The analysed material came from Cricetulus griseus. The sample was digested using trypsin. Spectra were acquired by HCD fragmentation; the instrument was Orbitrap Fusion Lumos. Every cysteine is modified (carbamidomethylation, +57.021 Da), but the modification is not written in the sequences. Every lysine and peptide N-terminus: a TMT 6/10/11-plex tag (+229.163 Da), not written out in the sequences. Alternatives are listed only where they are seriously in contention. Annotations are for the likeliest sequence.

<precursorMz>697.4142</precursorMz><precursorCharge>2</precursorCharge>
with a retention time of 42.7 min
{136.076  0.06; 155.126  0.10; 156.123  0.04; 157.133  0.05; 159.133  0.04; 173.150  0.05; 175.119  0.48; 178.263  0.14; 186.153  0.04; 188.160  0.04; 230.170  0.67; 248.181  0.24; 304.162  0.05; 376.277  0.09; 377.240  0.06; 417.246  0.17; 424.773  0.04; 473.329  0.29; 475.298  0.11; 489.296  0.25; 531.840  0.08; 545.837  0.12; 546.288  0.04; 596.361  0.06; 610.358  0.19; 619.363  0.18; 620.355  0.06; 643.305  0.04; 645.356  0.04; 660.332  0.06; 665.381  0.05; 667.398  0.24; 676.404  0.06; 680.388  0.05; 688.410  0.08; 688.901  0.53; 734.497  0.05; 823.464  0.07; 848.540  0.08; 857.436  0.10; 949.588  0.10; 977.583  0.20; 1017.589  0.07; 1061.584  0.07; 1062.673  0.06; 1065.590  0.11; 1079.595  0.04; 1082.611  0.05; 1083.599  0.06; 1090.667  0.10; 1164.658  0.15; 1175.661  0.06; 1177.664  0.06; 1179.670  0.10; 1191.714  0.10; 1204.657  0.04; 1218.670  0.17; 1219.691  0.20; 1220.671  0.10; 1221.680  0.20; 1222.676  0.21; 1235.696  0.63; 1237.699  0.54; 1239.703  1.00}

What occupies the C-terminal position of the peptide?
R (arginine).

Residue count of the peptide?
It contains 7 residues.

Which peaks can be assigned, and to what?
175.119 y1 | 304.162 y2 | 417.246 y3 | 546.288 y4 | 660.332 y5 | 1017.589 y6 | 377.240 b1 | 734.497 b2 | 848.540 b3 | 977.583 b4 | 489.296 b4++ | 1090.667 b5 | 545.837 b5++ | 610.358 b6++ | 643.305 y5-NH3 | 949.588 a4 | 1062.673 a5 | 688.410 precursor-H2O++ | 688.901 precursor-NH3++ | 230.170 intact tag

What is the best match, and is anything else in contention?
FKNELER [0.99]